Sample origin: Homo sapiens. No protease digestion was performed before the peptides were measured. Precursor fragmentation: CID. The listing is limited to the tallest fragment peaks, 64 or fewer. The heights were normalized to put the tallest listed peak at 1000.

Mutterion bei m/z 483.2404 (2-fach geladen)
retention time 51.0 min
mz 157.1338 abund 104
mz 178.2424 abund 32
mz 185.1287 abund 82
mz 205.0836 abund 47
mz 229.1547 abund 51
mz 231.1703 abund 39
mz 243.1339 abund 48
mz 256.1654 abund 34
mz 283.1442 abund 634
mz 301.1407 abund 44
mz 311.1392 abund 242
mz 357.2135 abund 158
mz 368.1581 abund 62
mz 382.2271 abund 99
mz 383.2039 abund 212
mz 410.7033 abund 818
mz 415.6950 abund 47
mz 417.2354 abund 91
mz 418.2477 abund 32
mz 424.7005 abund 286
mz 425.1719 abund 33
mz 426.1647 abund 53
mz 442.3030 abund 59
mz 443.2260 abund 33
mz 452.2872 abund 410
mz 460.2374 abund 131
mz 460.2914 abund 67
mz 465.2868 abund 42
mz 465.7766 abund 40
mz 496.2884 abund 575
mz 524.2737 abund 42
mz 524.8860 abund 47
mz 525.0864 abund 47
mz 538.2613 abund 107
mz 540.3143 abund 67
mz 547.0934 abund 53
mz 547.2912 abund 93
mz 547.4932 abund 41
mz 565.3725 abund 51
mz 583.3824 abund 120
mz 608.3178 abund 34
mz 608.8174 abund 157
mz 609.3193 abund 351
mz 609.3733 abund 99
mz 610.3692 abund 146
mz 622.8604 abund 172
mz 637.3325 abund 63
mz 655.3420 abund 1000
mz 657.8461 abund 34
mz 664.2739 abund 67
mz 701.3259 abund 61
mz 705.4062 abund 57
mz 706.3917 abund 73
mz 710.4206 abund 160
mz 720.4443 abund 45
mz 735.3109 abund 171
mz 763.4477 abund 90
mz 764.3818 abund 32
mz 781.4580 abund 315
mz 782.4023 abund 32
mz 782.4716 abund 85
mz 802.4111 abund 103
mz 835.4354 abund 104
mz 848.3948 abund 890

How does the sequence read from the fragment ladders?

Precursor m/z = 483.2404, charge = 2+, neutral mass = 964.466 Da.

y ions read from the C-terminal end; the starting point is water plus a proton (19.018):
y2 231.1703: +212.1525 = a gap that fits L/I + V (order open)
y? 540.3143: +309.1440 = a gap, left open
y? 655.3420: +115.0277 = D
y? 802.4111: +147.0691 = F
End of the y ladder to MH+: 163.06 = Y

b series, read from the N-terminus, starting from a proton (1.007):
b2 311.1392: +310.1319 = a gap that fits F + Y (order open)
b3 426.1647: +115.0255 = D
b5 664.2739: +238.1092 = a gap that fits H + T (order open)
b6 735.3109: +71.0370 = A
b7 848.3948: +113.0839 = L/I
Delta (MH+ - H2O - last b): 99.07 = V

Sequence with mass gaps: YFD{238.1092}ALV. Any L could be I.

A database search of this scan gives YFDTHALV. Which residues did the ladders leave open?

Gap 238.1092 -> TH (238.107)
Its calculated mass is 964.465 Da, and the precursor gives 964.466.

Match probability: 99%
Marked peaks:
y2 231.17
y5 540.31
y6 655.34
y7 802.41
b2 311.14
b3 426.16
b5 664.27
b6 735.31
b6^2+ 368.16
b7 848.39
b7^2+ 424.70
y6-H2O 637.33
b7-H2O^2+ 415.70
a2 283.14
Likely co-fragmented peptide: ALATLIHQV, charge 2, m/z 483.29; its peaks: b2 185.13, b3 256.17, b4 357.21, y3 383.20, y4 496.29, b6 583.38, y5 609.37, y6 710.42, b7 720.44, y7 781.46